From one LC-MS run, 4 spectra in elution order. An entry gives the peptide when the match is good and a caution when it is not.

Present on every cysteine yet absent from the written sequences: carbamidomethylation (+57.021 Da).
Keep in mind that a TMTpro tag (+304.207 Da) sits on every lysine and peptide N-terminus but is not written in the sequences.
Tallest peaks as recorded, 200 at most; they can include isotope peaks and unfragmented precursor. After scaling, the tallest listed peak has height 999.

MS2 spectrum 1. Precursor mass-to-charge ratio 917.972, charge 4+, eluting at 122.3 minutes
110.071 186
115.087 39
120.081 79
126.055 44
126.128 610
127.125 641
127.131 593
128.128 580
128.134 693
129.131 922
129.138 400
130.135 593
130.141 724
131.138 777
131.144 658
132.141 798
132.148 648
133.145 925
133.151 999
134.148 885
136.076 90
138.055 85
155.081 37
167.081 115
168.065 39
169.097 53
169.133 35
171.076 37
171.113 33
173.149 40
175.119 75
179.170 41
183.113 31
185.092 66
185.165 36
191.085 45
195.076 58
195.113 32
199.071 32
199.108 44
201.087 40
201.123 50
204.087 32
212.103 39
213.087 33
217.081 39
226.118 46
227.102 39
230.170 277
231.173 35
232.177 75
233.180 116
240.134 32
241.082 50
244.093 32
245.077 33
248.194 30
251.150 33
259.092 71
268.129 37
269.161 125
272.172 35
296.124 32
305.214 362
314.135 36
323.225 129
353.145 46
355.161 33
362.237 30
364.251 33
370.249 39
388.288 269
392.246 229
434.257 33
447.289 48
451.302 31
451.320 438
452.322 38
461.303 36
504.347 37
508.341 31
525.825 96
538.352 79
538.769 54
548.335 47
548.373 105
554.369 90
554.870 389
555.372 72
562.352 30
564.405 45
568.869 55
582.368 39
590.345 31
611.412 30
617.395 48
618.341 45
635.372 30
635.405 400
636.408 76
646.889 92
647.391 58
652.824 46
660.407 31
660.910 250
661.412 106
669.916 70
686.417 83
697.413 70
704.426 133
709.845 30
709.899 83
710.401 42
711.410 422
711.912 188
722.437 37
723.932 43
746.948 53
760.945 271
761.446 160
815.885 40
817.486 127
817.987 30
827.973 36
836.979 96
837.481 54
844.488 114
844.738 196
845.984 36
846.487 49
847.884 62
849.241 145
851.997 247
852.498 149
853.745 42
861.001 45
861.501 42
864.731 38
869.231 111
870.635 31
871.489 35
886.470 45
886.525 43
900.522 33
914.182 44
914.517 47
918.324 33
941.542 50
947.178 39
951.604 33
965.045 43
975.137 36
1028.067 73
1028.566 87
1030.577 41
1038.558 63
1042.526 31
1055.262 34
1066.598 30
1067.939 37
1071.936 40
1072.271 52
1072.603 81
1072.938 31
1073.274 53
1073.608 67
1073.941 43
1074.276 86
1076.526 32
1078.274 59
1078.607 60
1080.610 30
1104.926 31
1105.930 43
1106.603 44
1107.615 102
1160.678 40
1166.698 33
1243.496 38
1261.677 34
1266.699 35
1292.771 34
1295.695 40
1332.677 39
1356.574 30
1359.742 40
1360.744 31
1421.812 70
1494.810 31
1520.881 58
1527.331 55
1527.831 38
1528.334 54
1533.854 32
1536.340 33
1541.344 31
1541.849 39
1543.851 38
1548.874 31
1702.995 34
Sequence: SPEKIEEVLS[+79.9663]PEGS[+79.9663]PSKS[+79.9663]PSK
Conf.: secure, 99%
Next best: -
Protein's organism: Homo sapiens
Labelled peaks: 133.151 (reporter), 133.145 (reporter), 129.131 (reporter), 134.148 (reporter), 132.141 (reporter), 131.138 (reporter), 130.141 (reporter), 128.134 (reporter), 131.144 (reporter), 132.148 (reporter), 127.125 (reporter), 126.128 (reporter), 127.131 (reporter), 130.135 (reporter), 128.128 (reporter), 451.320 (y1), 711.410 (b7++), 129.138 (reporter), 635.405 (y3), 305.214 (cleaved tag), 760.945 (b8++), 660.910 (y7-H3PO4++), 851.997 (b10-H3PO4++), 392.246 (b1), 711.912 (b7++ isotope), 761.446 (b8++ isotope), 852.498 (b10-H3PO4++ isotope), 704.426 (y4-H3PO4), 817.486 (b9++), 661.412 (y7-H3PO4++ isotope), 525.825 (b4++), 646.889 (b6++), 709.899 (y7++), 538.352 (y2), 636.408 (y3 isotope), 1421.812 (b7), 1520.881 (b8), 647.391 (b6++ isotope), 568.869 (y5-H3PO4++), 617.395 (y3-H2O), 618.341 (b3), 965.045 (b12-H3PO4++), 710.401 (y7++ isotope), 1030.577 (int(PEKIEE)), 582.368 (b5++), 452.322 (y1 isotope), 461.303 (a2), 1702.995 (b10-H3PO4), 1292.771 (b6), 364.251 (a1), 900.522 (b11-H3PO4++), 590.345 (a3), 817.987 (b9++ isotope)

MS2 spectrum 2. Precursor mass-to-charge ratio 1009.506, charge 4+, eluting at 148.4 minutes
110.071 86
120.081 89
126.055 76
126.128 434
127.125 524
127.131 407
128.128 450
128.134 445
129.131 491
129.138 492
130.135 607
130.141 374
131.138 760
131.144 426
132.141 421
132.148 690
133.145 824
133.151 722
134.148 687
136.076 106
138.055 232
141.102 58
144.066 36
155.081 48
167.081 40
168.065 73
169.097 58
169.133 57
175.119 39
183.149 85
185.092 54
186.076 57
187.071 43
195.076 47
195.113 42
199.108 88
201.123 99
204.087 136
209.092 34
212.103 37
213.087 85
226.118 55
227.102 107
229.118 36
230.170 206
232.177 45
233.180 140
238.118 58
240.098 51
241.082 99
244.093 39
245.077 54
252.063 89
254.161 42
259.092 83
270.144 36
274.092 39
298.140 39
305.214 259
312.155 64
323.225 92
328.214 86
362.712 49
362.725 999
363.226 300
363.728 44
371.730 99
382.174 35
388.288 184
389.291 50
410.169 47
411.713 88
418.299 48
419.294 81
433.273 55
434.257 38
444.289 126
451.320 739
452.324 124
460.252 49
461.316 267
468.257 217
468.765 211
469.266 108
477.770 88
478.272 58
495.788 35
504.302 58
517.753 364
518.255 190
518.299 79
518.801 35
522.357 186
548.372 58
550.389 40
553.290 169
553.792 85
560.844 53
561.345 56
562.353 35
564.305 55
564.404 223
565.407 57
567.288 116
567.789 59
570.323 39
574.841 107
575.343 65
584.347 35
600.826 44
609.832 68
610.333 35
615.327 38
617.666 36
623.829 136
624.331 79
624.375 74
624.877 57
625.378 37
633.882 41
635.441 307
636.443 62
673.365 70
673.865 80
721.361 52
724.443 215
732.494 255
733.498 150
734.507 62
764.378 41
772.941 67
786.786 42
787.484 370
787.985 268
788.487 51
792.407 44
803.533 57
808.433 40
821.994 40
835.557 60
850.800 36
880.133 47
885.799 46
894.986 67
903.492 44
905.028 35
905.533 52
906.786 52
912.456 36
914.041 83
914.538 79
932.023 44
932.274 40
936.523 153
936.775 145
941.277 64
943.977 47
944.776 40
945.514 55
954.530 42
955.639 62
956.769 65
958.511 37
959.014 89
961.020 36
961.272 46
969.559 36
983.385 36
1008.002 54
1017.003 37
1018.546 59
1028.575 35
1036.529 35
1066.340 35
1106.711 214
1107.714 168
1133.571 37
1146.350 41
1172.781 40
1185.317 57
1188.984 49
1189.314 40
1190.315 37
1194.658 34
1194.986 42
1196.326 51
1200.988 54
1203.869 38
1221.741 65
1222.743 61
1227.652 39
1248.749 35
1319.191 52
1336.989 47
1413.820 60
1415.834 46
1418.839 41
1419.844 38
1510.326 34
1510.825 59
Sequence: RPPS[+79.9663]PDVIVLS[+79.9663]DNEQPSS[+79.9663]PRVNGLTTVALK
Conf.: uncertain, 40%
Next best: RPPS[+79.9663]PDVIVLSDNEQPS[+79.9663]S[+79.9663]PRVNGLTTVALK (outside chance, 30%); RPPS[+79.9663]PDVIVLS[+79.9663]DNEQPS[+79.9663]SPRVNGLTTVALK (outside chance, 10%); something unlisted (outside chance, 20%)
Same sequence; the site is what is uncertain.
Protein's organism: Homo sapiens
Labelled peaks (best match): 362.725 (b4-H3PO4++), 133.145 (reporter), 131.138 (reporter), 451.320 (y1), 133.151 (reporter), 132.148 (reporter), 134.148 (reporter), 130.135 (reporter), 127.125 (reporter), 129.138 (reporter), 129.131 (reporter), 128.128 (reporter), 128.134 (reporter), 126.128 (reporter), 131.144 (reporter), 132.141 (reporter), 127.131 (reporter), 130.141 (reporter), 517.753 (b6++), 635.441 (y3), 363.226 (b4-H3PO4++ isotope), 461.316 (b1), 305.214 (cleaved tag), 564.404 (y2), 724.443 (b4-H3PO4), 1106.711 (y8), 468.765 (b6-H3PO4++), 518.255 (b6++ isotope), 1107.714 (y8 isotope), 936.523 (b6-H3PO4), 623.829 (b8++), 452.324 (y1 isotope), 567.288 (b7++), 469.266 (b6-H3PO4++ isotope), 574.841 (b8-H3PO4++), 411.713 (b4++), 328.214 (b3++), 673.865 (b9++ isotope), 624.331 (b8++ isotope), 518.299 (b7-H3PO4++), 624.375 (b9-H3PO4++), 673.365 (b9++), 575.343 (b8-H3PO4++ isotope), 312.155 (int(PDV)), 636.443 (y3 isotope), 835.557 (y5), 567.789 (b7++ isotope), 565.407 (y2 isotope), 624.877 (b9-H3PO4++ isotope), 363.728 (b4-H3PO4++ 2nd isotope), 625.378 (b9-H3PO4++ 2nd isotope), 1133.571 (b7), 518.801 (b7-H3PO4++ isotope)

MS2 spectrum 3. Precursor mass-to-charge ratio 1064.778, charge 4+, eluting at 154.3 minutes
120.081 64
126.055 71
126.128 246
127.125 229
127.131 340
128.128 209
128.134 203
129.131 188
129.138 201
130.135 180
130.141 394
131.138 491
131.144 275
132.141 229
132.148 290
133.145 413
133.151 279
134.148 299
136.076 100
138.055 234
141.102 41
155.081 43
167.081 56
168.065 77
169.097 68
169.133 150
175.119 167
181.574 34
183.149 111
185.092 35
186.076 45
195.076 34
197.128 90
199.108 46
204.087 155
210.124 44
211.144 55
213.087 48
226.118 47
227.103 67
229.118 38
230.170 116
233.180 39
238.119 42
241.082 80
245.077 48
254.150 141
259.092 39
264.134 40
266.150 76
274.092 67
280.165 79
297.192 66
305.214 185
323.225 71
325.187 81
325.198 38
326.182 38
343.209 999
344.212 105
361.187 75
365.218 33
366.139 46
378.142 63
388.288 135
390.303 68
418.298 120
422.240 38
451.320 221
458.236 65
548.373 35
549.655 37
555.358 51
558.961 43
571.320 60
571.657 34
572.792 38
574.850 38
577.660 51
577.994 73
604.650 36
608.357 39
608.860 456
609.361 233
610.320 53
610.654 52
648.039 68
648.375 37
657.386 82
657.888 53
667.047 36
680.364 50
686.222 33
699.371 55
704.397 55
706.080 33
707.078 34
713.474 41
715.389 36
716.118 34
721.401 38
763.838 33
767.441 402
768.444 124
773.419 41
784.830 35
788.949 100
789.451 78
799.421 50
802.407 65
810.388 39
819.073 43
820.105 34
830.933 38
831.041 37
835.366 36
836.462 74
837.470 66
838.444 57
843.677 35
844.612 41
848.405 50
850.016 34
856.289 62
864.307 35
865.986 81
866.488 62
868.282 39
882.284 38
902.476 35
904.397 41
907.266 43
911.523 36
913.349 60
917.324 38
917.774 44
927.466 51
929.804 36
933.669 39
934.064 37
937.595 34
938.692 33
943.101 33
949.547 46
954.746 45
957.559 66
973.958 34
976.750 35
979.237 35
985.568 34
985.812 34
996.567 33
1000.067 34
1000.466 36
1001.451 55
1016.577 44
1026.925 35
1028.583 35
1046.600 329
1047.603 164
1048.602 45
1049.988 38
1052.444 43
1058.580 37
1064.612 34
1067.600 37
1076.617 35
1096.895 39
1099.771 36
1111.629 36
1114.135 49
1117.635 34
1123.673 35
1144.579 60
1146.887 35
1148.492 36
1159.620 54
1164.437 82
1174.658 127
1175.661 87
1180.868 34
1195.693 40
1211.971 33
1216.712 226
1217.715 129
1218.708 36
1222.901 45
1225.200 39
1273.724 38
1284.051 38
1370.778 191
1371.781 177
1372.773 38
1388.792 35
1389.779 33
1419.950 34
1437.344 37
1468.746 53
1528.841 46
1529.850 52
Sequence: IHCKS[+79.9663]PPPS[+79.9663]PGPLGYSSVGTPVGAPLS[+79.9663]PVLDPAR
Conf.: uncertain, 50%
Next best: IHCKS[+79.9663]PPPSPGPLGYS[+79.9663]SVGTPVGAPLS[+79.9663]PVLDPAR (outside chance, 10%); IHCKS[+79.9663]PPPSPGPLGYSS[+79.9663]VGTPVGAPLS[+79.9663]PVLDPAR (outside chance, 10%); IHCKS[+79.9663]PPPSPGPLGYSSVGT[+79.9663]PVGAPLS[+79.9663]PVLDPAR (outside chance, 5%); something unlisted (outside chance, 25%)
Same sequence; the site is what is uncertain.
Labelled peaks (best match): 343.209 (y3), 131.138 (reporter), 608.860 (b5-H3PO4++), 133.145 (reporter), 767.441 (y7), 130.141 (reporter), 127.131 (reporter), 1046.600 (y10-H3PO4), 134.148 (reporter), 132.148 (reporter), 133.151 (reporter), 131.144 (reporter), 126.128 (reporter), 609.361 (b5-H3PO4++ isotope), 132.141 (reporter), 127.125 (reporter), 1216.712 (b5-H3PO4), 128.128 (reporter), 128.134 (reporter), 129.138 (reporter), 1370.778 (y14-H3PO4), 129.131 (reporter), 305.214 (cleaved tag), 130.135 (reporter), 1371.781 (y14-H3PO4 isotope), 175.119 (y1), 1047.603 (y10-H3PO4 isotope), 169.133 (int(PV-CO)), 254.150 (int(PVG)), 1217.715 (b5-H3PO4 isotope), 1174.658 (y12-H3PO4), 768.444 (y7 isotope), 418.298 (b1), 183.149 (int(PL-CO)), 344.212 (y3 isotope), 136.076 (Y immonium), 197.128 (int(PV)), 1175.661 (y12-H3PO4 isotope), 657.386 (b6-H3PO4++), 325.187 (int(GPLG)), 836.462 (y8-H3PO4), 390.303 (a1), 169.097 (int(AP)), 837.470 (y8-H3PO4 isotope), 458.236 (y4), 378.142 (int(PLS[+79.9663])), 571.320 (y5), 1144.579 (y10), 211.144 (int(PL)), 657.888 (b6-H3PO4++ isotope), 1468.746 (y14), 1529.850 (y16-H3PO4 isotope), 555.358 (b2), 213.087 (int(DP)), 226.118 (int(GAP)), 199.108 (int(TP)), 949.547 (y9-H3PO4), 1528.841 (y16-H3PO4), 1048.602 (y10-H3PO4 2nd isotope), 155.081 (int(PG)), 141.102 (int(AP-CO)), 1372.773 (y14-H3PO4 2nd isotope), 326.182 (y3-NH3), 229.118 (int(LD)), 422.240 (int(PGPLG)), 325.198 (y3-H2O), 1273.724 (y13-H3PO4), 572.792 (y10++), 1218.708 (b5-H3PO4 2nd isotope), 715.389 (b3), 185.092 (int(DP-CO)), 1117.635 (y11-H3PO4), 365.218 (int(PGPL))

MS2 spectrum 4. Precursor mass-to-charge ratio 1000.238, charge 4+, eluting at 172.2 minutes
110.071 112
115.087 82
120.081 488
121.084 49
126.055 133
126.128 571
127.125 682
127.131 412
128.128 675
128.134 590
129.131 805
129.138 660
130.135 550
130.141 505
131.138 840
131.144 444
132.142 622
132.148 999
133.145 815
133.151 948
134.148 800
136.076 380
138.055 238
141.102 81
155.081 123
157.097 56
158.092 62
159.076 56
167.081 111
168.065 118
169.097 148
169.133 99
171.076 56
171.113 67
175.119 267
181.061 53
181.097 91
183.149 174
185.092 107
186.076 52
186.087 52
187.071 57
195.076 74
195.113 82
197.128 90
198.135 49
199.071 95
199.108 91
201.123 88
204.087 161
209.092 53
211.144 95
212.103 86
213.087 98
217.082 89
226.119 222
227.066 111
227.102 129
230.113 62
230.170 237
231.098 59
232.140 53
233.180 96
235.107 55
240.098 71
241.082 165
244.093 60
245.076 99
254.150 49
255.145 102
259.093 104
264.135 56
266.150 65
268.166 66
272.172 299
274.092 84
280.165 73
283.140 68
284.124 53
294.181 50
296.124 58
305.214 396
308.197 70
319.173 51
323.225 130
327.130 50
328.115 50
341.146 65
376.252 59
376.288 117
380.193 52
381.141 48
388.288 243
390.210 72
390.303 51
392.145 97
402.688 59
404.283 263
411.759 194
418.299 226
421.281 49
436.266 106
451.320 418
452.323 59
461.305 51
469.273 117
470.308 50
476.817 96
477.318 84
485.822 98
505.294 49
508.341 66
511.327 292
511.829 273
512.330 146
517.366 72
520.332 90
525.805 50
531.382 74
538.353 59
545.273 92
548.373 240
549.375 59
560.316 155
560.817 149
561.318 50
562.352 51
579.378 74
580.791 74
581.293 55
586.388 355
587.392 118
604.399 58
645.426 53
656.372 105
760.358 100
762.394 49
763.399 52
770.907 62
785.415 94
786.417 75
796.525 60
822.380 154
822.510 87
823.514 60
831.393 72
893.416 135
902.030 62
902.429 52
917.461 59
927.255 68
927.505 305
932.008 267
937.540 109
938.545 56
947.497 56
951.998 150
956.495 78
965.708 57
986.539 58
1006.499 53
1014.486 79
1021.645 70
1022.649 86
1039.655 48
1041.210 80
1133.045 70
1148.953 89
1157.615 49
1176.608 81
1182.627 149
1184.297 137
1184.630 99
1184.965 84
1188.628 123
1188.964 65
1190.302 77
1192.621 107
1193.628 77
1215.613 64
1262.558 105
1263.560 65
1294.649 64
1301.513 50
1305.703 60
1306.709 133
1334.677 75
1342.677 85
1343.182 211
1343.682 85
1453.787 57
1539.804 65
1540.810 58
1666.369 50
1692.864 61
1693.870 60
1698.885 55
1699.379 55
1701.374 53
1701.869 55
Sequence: VLS[+79.9663]PLRS[+79.9663]PPLIGSESAYESFLS[+79.9663]ADDKASGR
Conf.: uncertain, 55%
Next best: VLS[+79.9663]PLRSPPLIGS[+79.9663]ESAYESFLS[+79.9663]ADDKASGR (outside chance, 5%); VLS[+79.9663]PLRSPPLIGSES[+79.9663]AYESFLS[+79.9663]ADDKASGR (outside chance, 5%); VLS[+79.9663]PLRS[+79.9663]PPLIGSESAYES[+79.9663]FLSADDKASGR (outside chance, 5%); something unlisted (outside chance, 30%)
Same sequence; the site is what is uncertain.
Labelled peaks (best match): 132.148 (reporter), 133.151 (reporter), 131.138 (reporter), 133.145 (reporter), 129.131 (reporter), 134.148 (reporter), 127.125 (reporter), 128.128 (reporter), 129.138 (reporter), 132.142 (reporter), 128.134 (reporter), 126.128 (reporter), 130.135 (reporter), 130.141 (reporter), 120.081 (F immonium), 131.144 (reporter), 127.131 (reporter), 305.214 (cleaved tag), 136.076 (Y immonium), 586.388 (b3-H3PO4), 175.119 (y1), 404.283 (b1), 411.759 (y5++), 560.316 (b7-H3PO4++), 560.817 (b7-H3PO4++ isotope), 587.392 (b3-H3PO4 isotope), 469.273 (y6++), 376.288 (a1), 937.540 (y6), 1192.621 (y9-H3PO4), 656.372 (a3), 476.817 (b6-H3PO4++), 822.510 (y5), 477.318 (b6-H3PO4++ isotope), 1193.628 (y9-H3PO4 isotope), 517.366 (b2), 390.210 (y4), 308.197 (int(PPL)), 1539.804 (y12-H3PO4), 158.092 (y1-NH3), 823.514 (y5 isotope), 1305.703 (y10-H3PO4), 796.525 (b5-H3PO4), 1540.810 (y12-H3PO4 isotope), 938.545 (y6 isotope), 232.140 (y2), 319.173 (y3), 561.318 (b7-H3PO4++ 2nd isotope), 525.805 (b6++), 121.084 (F immonium isotope), 421.281 (int(PPLI))

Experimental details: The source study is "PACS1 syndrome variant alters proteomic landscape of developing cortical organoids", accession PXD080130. Source species: Homo sapiens. Conditions of this sample: material: cortical organoids. Digestion protease: trypsin. Instrument: Orbitrap Fusion Lumos (fragmentation by HCD).